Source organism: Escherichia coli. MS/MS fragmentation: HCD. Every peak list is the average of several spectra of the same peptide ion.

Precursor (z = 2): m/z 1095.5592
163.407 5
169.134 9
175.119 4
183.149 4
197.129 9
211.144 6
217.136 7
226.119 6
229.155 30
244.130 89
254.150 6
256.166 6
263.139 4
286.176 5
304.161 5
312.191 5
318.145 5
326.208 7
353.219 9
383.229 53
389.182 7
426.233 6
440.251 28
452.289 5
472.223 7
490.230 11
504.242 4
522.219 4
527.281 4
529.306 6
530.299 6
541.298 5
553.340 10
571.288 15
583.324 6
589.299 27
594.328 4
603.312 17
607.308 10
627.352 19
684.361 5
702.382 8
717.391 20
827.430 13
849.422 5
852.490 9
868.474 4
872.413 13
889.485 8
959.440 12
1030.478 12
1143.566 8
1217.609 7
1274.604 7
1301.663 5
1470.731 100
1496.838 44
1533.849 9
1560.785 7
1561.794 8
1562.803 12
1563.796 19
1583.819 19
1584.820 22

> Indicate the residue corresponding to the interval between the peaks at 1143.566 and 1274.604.
Measured gap 131.038 versus residue mass 131.040: a match to methionine (M).

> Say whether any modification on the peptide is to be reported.
No reportable modification.

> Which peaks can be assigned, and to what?
175.119 (y1), 304.161 (y2), 504.242 (y4), 603.312 (y5), 872.413 (y8), 959.440 (y9), 1030.478 (y10), 1143.566 (y11), 1274.604 (y12), 1470.731 (y14), 1583.819 (y15), 607.308 (b6), 318.145 (b3-H2O), 389.182 (b4-H2O), 490.230 (b5-H2O), 589.299 (b6-H2O), 702.382 (b7-H2O), 1584.820 (y15 isotope)

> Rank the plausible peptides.
AYTATVIPVMIASPGDVAEER
Probability: 99%

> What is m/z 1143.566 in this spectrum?
The signal at m/z 1143.566 is annotated y11: the last 11 residues (IASPGDVAEER), charge 1+.

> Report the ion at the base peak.
The peak at m/z 1470.731 is y14: the last 14 residues (PVMIASPGDVAEER), charge 1+.

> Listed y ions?
y1, y2, y4, y5, y8, y9, y10, y11, y12, y14 and y15.

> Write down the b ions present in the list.
b6.